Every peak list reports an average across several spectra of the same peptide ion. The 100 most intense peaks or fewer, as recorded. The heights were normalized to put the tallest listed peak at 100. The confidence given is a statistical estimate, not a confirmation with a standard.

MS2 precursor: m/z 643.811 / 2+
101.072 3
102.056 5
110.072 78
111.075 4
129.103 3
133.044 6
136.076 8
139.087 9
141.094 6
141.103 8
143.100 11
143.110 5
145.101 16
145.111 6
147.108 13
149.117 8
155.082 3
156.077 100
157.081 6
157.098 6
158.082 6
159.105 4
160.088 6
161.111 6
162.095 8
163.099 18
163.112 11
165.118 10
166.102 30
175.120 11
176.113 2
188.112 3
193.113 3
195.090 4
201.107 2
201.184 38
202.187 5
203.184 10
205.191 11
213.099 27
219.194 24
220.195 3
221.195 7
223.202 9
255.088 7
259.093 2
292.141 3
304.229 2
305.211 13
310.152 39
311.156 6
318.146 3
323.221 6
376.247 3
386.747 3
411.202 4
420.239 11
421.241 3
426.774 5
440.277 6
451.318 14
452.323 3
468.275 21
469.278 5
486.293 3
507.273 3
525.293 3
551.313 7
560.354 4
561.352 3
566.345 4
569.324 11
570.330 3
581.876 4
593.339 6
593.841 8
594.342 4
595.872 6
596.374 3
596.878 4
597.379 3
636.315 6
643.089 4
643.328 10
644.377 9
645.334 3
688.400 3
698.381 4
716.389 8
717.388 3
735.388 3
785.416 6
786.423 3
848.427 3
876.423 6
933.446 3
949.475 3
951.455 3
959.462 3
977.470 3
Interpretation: [iTRAQ8plex]-YTFC[Carbamidomethyl]TPGH (near certain, 99%)
Modifications: an iTRAQ 8-plex tag on the N-terminus and carbamidomethylation on C4; Calculated mass: 1285.6068 Da; Order taken from the database: none
Marked peaks: imm. H 110.072; imm. H iso1 111.075; imm. C(cam) 133.044; imm. Y 136.076; y1 156.077; y1 iso1 157.081; y2-H2O 195.090; y2 213.099; y3-H2O 292.141; cleaved tag 305.211; y3 310.152; y3 iso1 311.156; y4 411.202; a1 440.277; b1 468.275; b1 iso1 469.278; b2-H2O 551.313; b2 569.324; b2 iso1 570.330; a3 688.400; b3-H2O 698.381; b3 716.389; b3 iso1 717.388; a4 848.427; b4 876.423; a5 949.475; b5-H2O 959.462; b5 977.470

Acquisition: In terms of species, the sample is from Escherichia coli. Fragmentation | HCD.